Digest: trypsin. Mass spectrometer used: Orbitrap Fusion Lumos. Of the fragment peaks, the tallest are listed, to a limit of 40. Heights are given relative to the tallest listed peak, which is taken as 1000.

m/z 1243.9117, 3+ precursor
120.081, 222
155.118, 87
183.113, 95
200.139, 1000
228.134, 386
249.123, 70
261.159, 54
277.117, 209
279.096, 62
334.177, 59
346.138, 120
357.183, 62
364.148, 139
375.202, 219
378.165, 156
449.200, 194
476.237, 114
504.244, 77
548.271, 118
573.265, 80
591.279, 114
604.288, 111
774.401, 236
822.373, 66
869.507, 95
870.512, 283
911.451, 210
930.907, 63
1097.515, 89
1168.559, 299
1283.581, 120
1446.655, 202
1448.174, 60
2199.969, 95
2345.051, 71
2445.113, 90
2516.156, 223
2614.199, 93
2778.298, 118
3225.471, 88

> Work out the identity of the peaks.
a2 (200.139) | b2 (228.134) | y11 (1168.559) | y7 (774.401) | y23 (2516.156) | imm(F) (120.081) | b3 (375.202) | y8 (911.451) | int FE (277.117) | y13 (1446.655) | int SFVD (449.200) | int VDY (378.165) | int FES (364.148) | y12 (1283.581) | int FES-H2O (346.138) | y25 (2778.298) | b5 (591.279) | y4 (476.237) | y5 (604.288) | y20-NH3 (2199.969) | y22 (2445.113) | y10 (1097.515) | b5-H2O (573.265) | b4 (504.244) | int FE-CO (249.123) | y17++ (930.907) | int DY (279.096) | int SFV (334.177) | int IF (261.159)

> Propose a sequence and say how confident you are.
  NIFESFVDYVAVEQLDGDNKYDAGEHGLQEAEK | 99%

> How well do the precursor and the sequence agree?
The deviation from the calculated m/z of 1243.9112 is +0.4 ppm.

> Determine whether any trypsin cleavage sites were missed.
Cleavage was missed after K20, for a total of 1.

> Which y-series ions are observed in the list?
y4, y5, y7, y8, y10, y11, y12, y13, y17, y22, y23 and y25.

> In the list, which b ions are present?
b2, b3, b4 and b5.